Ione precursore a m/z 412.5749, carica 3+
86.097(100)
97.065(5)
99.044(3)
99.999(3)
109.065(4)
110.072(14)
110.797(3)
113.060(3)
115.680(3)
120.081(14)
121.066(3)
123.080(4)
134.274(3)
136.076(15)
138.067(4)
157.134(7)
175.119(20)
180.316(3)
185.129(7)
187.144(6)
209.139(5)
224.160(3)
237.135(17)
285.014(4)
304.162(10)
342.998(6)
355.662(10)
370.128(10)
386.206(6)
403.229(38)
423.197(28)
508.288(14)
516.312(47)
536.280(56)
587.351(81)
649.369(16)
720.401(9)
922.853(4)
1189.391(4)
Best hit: HVADLLALVER
Chance of being right: 0.99
Other possibilities: -
PTMs: none | Chemical formula: C55H94N16O16 | Mass error: -0.4 ppm | Intensity explained: 80% | Backbone bonds with an ion: 8 of 10 | Neutral mass: 1234.703 Da | Residues the ladder does not order: H1-V2, A3-D4
Matched peaks: y1 = 175.119, y2 = 304.162, y3 = 403.229, y4 = 516.312, y5 = 587.351, b2 = 237.135, b4 = 423.197, b5 = 536.280, b6 = 649.369, b7 = 720.401, y3-NH3 = 386.206, a2 = 209.139, a5 = 508.288, int(LA-CO) = 157.134, int(LA) = 185.129, Imm-L/I = 86.097, Imm-H = 110.072

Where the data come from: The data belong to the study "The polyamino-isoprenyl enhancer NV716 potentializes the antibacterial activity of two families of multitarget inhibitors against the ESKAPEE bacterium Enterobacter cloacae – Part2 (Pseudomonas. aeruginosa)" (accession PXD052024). Organism of origin: Pseudomonas aeruginosa BWHPSA046. Recorded for this sample: strain: PAO1; material: total cell lysate; extract: streptavidin enrichment of desthiobiotin-clicked proteins. Cleavage enzyme: trypsin. Data were collected on Q Exactive Plus. The software merged each recognised isotope cluster into one peak at charge 1.